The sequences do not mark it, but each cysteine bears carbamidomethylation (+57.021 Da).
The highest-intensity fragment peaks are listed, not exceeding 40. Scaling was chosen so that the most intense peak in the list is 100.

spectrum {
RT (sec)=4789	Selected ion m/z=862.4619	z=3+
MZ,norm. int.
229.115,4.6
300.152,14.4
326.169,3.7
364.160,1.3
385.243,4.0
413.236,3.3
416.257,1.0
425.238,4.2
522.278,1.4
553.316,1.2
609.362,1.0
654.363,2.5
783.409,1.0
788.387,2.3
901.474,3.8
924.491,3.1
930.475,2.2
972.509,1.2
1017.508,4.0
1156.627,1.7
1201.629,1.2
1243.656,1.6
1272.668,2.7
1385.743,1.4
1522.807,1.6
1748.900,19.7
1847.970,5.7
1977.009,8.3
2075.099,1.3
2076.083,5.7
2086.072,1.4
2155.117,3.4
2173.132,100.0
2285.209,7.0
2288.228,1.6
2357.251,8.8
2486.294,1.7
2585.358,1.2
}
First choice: VEALPVEVPEHIAALSFETHAVAR, 99%
Mods: none | Calculated mass: 2584.3649 Da | Intensity explained: 91% | Backbone bonds with an ion: 18 of 23 | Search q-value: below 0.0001 | From protein: Vitellogenin-like (LOC113039913, A0A6P6J7D4) | Position in protein: 897-920 | Measured neutral mass: 2584.364 Da
Ions assigned: y4 416.257; y5 553.316; y6 654.363; y7 783.409; y8 930.475; y9 1017.508; y11 1201.629; y12 1272.668; y13 1385.743; y14 1522.807; y16 1748.900; y17 1847.970; y17²⁺ 924.491; y18 1977.009; y19 2076.083; y20 2173.132; y22 2357.251; y23 2486.294; y23²⁺ 1243.656; b2 229.115; b3 300.152; b4 413.236; b6 609.362; y20-H2O 2155.117; a4 385.243; parent 2585.358; PVE internal 326.169; PEH internal 364.160; PVEV internal 425.238

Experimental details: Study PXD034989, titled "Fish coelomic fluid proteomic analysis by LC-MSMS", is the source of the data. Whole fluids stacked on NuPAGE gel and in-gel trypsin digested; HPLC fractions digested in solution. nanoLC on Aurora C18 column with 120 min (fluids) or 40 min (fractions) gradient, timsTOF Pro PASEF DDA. Peptides were generated by digestion with trypsin. The mass spectrometer used for acquisition was timsTOF Pro.